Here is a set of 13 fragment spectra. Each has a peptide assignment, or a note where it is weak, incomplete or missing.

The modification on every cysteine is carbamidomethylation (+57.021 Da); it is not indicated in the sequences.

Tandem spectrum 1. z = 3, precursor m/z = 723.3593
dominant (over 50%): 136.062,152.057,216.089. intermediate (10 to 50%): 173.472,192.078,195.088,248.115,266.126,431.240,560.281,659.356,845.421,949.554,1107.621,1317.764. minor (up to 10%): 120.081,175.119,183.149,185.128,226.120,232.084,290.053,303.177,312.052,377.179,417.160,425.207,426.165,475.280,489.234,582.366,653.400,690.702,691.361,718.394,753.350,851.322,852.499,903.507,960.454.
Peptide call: no confident match

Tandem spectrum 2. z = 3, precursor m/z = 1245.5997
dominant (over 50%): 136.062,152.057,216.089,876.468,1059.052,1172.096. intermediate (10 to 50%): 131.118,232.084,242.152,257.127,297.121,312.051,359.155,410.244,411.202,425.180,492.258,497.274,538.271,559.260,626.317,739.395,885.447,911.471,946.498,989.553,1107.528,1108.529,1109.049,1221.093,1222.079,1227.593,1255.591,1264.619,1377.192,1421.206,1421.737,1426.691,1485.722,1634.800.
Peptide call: no reliable match

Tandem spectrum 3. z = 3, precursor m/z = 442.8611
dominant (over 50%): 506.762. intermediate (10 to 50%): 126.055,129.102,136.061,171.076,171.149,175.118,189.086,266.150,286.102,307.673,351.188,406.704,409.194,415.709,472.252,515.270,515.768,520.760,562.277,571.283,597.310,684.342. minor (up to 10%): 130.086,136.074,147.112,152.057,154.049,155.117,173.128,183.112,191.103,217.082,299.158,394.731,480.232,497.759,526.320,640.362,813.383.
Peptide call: SES(+79.97)LESPRGER
Confidence in the match: 95%
Lower-ranked matches: none
Marked peaks: 175.118 -> y1, 307.673 -> y5^2+, 351.188 -> y6^2+, 415.709 -> y7^2+, 472.252 -> y8^2+, 217.082 -> b2, 597.310 -> y5-NH3, 299.158 -> y5-NH3^2+, 684.342 -> y6-NH3, 813.383 -> y7-NH3, 406.704 -> y7-H2O^2+, 506.762 -> y9-H3PO4^2+, 571.283 -> y10-H3PO4^2+, 286.102 -> b3-H3PO4, 189.086 -> a2

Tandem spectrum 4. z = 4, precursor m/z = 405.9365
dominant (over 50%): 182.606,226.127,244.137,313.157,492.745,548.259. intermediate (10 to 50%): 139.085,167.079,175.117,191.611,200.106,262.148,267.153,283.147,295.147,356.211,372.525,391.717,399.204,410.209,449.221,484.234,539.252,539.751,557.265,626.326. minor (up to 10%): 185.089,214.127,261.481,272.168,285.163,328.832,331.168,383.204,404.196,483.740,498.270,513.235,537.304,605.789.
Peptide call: RSS(+79.97)PESDRQVHSR
Confidence in the match: 75%
Lower-ranked matches: RS(+79.97)SPESDRQVHSR 15%
Marked peaks for the first candidate: 175.117 -> y1, 262.148 -> y2, 399.204 -> y3, 200.106 -> y3^2+, 498.270 -> y4, 626.326 -> y5, 391.717 -> y6^2+, 261.481 -> y6^3+, 492.745 -> y8^2+, 328.832 -> y8^3+, 557.265 -> y9^2+, 605.789 -> y10^2+, 404.196 -> y10^3+, 244.137 -> b2, 383.204 -> y6-NH3^2+, 483.740 -> y8-H2O^2+, 484.234 -> y8-NH3^2+, 548.259 -> y9-H2O^2+, 226.127 -> b2-H2O, 313.157 -> b3-H3PO4, 410.209 -> b4-H3PO4, 539.252 -> b5-H3PO4, 513.235 -> b9-H3PO4^2+, 285.163 -> int. RQ

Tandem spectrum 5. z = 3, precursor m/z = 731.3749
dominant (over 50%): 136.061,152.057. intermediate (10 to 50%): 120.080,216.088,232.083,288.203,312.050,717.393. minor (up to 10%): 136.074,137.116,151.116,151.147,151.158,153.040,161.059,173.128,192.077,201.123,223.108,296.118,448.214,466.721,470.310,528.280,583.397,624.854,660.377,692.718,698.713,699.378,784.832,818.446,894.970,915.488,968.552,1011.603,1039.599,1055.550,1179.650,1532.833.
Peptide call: not identified

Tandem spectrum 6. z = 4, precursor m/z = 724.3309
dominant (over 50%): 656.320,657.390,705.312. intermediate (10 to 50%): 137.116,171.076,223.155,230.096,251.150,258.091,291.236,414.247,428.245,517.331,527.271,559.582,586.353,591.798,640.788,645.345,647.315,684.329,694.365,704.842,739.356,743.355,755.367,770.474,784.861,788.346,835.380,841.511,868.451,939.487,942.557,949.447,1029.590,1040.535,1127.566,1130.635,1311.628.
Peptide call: HIK(+8.01)EEPLS(+79.97)EEEPCTSTAIAS(+79.97)PEK(+8.01)K(+8.01)
Confidence in the match: 99%
Lower-ranked matches: none
Marked peaks: 291.236 -> y2, 517.331 -> y4, 684.329 -> y5, 755.367 -> y6, 868.451 -> y7, 939.487 -> y8, 1040.535 -> y9, 1127.566 -> y10, 743.355 -> y13^2+, 251.150 -> b2, 645.345 -> b5, 428.245 -> b7^2+, 640.788 -> b10^2+, 705.312 -> b11^2+, 137.116 -> y1-H2O, 586.353 -> y5-H3PO4, 657.390 -> y6-H3PO4, 770.474 -> y7-H3PO4, 841.511 -> y8-H3PO4, 942.557 -> y9-H3PO4, 1029.590 -> y10-H3PO4, 1130.635 -> y11-H3PO4, 694.365 -> y13-H3PO4^2+, 527.271 -> b9-H3PO4^2+, 591.798 -> b10-H3PO4^2+, 1311.628 -> b11-H3PO4, 656.320 -> b11-H3PO4^2+, 704.842 -> b12-H3PO4^2+, 784.861 -> b13-H3PO4^2+, 835.380 -> b14-H3PO4^2+, 223.155 -> a2, 230.096 -> int. PC-CO, 258.091 -> int. PC

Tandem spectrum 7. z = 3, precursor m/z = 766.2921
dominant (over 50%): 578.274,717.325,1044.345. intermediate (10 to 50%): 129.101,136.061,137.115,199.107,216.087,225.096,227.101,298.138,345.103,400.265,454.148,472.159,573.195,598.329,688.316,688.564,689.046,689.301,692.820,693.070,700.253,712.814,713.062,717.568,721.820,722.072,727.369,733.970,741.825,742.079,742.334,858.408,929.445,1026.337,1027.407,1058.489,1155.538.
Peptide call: HSCSPMGDGDPEAMEES(+79.97)PRK
Confidence in the match: 99%
Lower-ranked matches: none
Marked peaks: 400.265 -> y3, 225.096 -> b2, 472.159 -> b4, 700.253 -> b6, 1044.345 -> b10, 129.101 -> y1-H2O, 598.329 -> y5-H3PO4, 727.369 -> y6-H3PO4, 858.408 -> y7-H3PO4, 929.445 -> y8-H3PO4, 1058.489 -> y9-H3PO4, 1155.538 -> y10-H3PO4, 578.274 -> y10-H3PO4^2+, 721.820 -> y13-H3PO4^2+, 454.148 -> b4-H2O, 1026.337 -> b10-H2O, 199.107 -> int. PE-CO, 227.101 -> int. PE, 298.138 -> int. PEA, 345.103 -> int. GDGD, 573.195 -> int. PMGDGD

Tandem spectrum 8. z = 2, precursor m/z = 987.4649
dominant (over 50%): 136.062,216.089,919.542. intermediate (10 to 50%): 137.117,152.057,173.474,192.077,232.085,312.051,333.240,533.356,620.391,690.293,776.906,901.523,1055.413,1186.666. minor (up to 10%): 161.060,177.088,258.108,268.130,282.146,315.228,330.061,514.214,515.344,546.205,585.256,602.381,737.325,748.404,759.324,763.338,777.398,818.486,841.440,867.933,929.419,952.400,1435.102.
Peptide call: unidentified

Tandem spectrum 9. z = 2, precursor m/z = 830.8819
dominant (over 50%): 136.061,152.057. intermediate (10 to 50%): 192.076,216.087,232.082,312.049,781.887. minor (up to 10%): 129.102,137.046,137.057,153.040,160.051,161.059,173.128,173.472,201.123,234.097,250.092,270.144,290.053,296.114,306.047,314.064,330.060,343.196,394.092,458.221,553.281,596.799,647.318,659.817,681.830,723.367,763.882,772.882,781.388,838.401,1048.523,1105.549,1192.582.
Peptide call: SIS(+79.97)TSGPLDK(+8.01)EDTGR(+10.01)
Confidence in the match: 90%
Lower-ranked matches: none
Marked peaks: 343.196 -> y3, 458.221 -> y4, 723.367 -> y6, 838.401 -> y7, 1048.523 -> y9, 1105.549 -> y10, 553.281 -> y10^2+, 1192.582 -> y11, 596.799 -> y11^2+, 647.318 -> y12^2+, 201.123 -> b2, 681.830 -> y13-H3PO4^2+, 270.144 -> b3-H3PO4, 173.128 -> a2, 781.887 -> parent-H3PO4^2+

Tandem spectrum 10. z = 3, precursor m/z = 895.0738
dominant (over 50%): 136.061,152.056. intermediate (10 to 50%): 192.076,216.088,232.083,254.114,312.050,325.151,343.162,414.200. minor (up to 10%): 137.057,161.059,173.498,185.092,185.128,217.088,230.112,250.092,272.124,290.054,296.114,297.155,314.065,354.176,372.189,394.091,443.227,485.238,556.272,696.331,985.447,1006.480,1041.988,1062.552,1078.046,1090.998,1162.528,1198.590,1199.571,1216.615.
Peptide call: no reliable match

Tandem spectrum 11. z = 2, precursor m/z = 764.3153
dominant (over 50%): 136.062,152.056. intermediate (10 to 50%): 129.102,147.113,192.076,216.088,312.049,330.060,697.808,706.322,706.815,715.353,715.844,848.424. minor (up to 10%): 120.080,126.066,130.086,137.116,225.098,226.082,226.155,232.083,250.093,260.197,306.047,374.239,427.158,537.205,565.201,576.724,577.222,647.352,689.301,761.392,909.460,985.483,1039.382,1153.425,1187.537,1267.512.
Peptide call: QNSDHSNGS(+79.97)FNLK
Confidence in the match: 95%
Lower-ranked matches: QNSDHS(+79.97)NGSFNLK 5%
Marked peaks for the first candidate: 147.113 -> y1, 260.197 -> y2, 374.239 -> y3, 129.102 -> y1-H2O, 130.086 -> y1-NH3, 647.352 -> y6-H3PO4, 761.392 -> y7-H3PO4, 848.424 -> y8-H3PO4, 985.483 -> y9-H3PO4, 1187.537 -> y11-H3PO4, 1267.512 -> y11-H2O, 225.098 -> b2-H2O, 226.082 -> b2-NH3, 427.158 -> b4-H2O, 565.201 -> b5-NH3, 715.353 -> parent-H3PO4^2+, 120.080 -> imm(F), 715.844 -> parent-H3PO4^2+ iso1

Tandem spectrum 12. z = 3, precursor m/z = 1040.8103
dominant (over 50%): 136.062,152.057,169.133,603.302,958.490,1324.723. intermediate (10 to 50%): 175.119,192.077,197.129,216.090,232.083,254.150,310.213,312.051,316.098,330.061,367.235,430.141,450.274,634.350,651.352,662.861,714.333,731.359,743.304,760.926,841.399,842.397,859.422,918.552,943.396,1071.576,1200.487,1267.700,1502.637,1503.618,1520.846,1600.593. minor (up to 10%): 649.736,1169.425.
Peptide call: unknown

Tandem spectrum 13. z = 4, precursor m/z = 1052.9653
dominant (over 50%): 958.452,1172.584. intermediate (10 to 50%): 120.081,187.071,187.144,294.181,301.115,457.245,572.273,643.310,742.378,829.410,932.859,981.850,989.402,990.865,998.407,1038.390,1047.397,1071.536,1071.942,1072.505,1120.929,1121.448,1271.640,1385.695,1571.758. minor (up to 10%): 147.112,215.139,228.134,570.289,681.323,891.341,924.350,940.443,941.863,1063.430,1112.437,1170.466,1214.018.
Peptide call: DQGSRHDSEQDNS(+79.97)DNNTIFVQGLGENVTIESVADYFK
Confidence in the match: 40%
Lower-ranked matches: DQGSRHDS(+79.97)EQDNSDNNTIFVQGLGENVTIESVADYFK 35%; DQGS(+79.97)RHDSEQDNSDNNTIFVQGLGENVTIESVADYFK 20%
Marked peaks for the first candidate: 147.112 -> y1, 294.181 -> y2, 457.245 -> y3, 572.273 -> y4, 643.310 -> y5, 742.378 -> y6, 829.410 -> y7, 958.452 -> y8, 1071.536 -> y9, 1172.584 -> y10, 1385.695 -> y12, 1571.758 -> y14, 301.115 -> b3, 1047.397 -> b18^2+, 1120.929 -> b19^2+, 1170.466 -> b20^2+, 940.443 -> y8-H2O, 891.341 -> b16-H3PO4^2+, 941.863 -> b17-H3PO4^2+, 981.850 -> b17-H2O^2+, 998.407 -> b18-H3PO4^2+, 1038.390 -> b18-H2O^2+, 1071.942 -> b19-H3PO4^2+, 1214.018 -> b22-H3PO4^2+, 187.071 -> int. GE, 187.144 -> int. TI-CO, 215.139 -> int. TI, 228.134 -> int. VQ, 120.081 -> imm(F), 1121.448 -> b19^2+ iso1

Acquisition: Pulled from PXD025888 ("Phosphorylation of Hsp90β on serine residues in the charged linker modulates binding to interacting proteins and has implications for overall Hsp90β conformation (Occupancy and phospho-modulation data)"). Material from Homo sapiens was analysed. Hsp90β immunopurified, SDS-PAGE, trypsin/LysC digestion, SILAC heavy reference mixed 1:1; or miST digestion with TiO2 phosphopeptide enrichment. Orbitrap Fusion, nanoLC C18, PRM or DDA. MS/MS acquired on Orbitrap Fusion.